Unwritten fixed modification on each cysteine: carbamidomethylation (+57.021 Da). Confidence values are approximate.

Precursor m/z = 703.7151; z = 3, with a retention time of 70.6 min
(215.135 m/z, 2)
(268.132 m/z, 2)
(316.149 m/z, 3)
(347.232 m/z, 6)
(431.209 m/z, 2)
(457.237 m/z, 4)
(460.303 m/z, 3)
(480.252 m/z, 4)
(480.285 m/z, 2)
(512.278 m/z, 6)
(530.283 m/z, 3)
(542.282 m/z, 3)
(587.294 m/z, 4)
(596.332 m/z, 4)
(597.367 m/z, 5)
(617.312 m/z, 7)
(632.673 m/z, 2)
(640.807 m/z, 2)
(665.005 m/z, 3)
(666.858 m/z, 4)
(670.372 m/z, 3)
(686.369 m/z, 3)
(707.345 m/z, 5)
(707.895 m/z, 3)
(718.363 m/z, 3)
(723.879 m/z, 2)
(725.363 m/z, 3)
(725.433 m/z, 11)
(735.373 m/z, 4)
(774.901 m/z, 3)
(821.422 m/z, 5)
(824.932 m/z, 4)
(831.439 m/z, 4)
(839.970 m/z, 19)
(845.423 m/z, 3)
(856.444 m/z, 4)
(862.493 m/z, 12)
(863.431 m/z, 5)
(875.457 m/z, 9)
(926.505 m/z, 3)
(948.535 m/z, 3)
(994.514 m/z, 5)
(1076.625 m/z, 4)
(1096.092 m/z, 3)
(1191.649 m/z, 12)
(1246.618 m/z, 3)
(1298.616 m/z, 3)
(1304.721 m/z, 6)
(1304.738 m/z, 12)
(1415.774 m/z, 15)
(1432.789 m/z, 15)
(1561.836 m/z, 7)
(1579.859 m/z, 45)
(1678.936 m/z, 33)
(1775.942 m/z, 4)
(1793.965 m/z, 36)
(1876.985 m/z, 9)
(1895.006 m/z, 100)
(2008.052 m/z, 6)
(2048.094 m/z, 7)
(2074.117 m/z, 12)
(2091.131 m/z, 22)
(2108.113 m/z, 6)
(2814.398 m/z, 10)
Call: TLTDVFQLDTIHQHILSK
Assignment confidence: 0.99
Modified residues: none
Calculated monoisotopic mass: 2108.1266 Da
Precursor error: -1.5 ppm
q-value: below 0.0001
Order taken from the database: T1-L2, T10-I11, H14-I15, L16-K18
Fragment ions: 1895.01 y16, 1579.86 y13, 1793.97 y15, 1678.94 y14, 839.97 y14(2+), 1415.77 y12-17, 1432.79 y12, 862.49 y7, 1191.65 y10, 1304.74 y11, 725.43 y6, 1876.99 y16-18, 1561.84 y13-18, 512.28 b5-18, 347.23 y3, 597.37 y5, 596.33 y10(2+), 1076.63 y9, 1775.94 y15-18, 707.90 y12-18(2+), 316.15 internal TDV, 530.28 b5, 215.14 b2, 431.21 b4

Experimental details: The material is from Adineta vaga. Experimental condition: material: whole animal soluble protein extract. The protease used was trypsin. Tandem mass spectra were obtained on timsTOF Pro.